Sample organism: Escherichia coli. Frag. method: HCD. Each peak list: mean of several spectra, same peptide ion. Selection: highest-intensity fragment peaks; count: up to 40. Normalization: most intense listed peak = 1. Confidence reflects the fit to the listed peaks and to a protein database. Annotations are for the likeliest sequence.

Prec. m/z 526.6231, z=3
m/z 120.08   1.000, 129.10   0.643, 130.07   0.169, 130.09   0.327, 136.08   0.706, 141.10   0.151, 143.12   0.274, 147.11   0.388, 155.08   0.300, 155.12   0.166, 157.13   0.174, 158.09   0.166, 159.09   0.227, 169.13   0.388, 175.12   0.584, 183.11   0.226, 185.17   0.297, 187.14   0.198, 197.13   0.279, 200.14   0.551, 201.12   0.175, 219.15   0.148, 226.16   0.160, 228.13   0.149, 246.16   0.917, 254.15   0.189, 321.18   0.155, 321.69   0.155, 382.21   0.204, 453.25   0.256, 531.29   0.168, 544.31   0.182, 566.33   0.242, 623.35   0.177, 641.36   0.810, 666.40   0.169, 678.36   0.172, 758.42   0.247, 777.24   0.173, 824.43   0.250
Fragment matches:
120.08,F immonium
158.09,y1-NH3+
175.12,y1+
246.16,y2+
531.29,y5+
678.36,y6+
Interpretation: HTGLLLQHFGIN(+0.98)AR [fairly confident, 90%]
Mods: deamidation on N12
Calculated mass: 1576.8474 Da
Explained intensity: 24%
Cleavages seen: 4 of 13
From protein: Ribosomal RNA small subunit methyltransferase I (rsmI, P67087)
Protein positions: 48-61